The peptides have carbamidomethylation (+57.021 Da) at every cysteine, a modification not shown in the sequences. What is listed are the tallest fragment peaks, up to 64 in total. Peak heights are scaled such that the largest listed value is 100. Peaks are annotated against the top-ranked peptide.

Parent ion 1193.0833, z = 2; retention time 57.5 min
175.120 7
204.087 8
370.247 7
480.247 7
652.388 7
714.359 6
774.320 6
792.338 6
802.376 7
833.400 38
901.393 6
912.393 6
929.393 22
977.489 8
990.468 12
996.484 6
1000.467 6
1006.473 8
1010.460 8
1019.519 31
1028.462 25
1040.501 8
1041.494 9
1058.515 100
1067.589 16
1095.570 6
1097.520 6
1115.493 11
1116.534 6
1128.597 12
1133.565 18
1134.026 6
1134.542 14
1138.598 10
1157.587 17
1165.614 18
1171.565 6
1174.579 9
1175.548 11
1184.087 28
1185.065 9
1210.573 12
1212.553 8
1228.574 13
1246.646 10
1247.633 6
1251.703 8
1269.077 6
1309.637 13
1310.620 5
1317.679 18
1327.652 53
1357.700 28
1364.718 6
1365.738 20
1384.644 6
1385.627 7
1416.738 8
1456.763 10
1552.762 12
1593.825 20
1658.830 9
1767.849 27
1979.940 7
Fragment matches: 774.320 is b6-H2O; 792.338 is b6; 833.400 is y8; 901.393 is a7; 929.393 is b7; 1000.467 is a8; 1010.460 is b8-H2O; 1028.462 is b8; 1040.501 is y10-H2O; 1041.494 is y10-NH3; 1058.515 is y10; 1115.493 is b9; 1157.587 is y11; 1184.087 is p-H2O^2; 1210.573 is b10-H2O; 1228.574 is b10; 1309.637 is b11-H2O; 1310.620 is b11-NH3; 1327.652 is b11; 1357.700 is y13; 1456.763 is y14; 1552.762 is b13; 1593.825 is y15
Possible identities: {"E(+14.02)NFCNIHVSLVPQPSSTGEQK": "35%", "something else": "65%"}
Neutral mass: 2384.152 Da

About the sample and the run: The biological source of the sample is Homo sapiens. Experimental condition: strain: HEK293T; material: cells; genotype: overexpression of Flag-tagged human RIPK1; treatment: anti-Flag pull-down of Flag-RIPK1; extract: anti-Flag immunoprecipitate, in-gel tryptic digest. Proteolysis was carried out with trypsin. The instrument in this experiment was Orbitrap Fusion; ions were fragmented by HCD.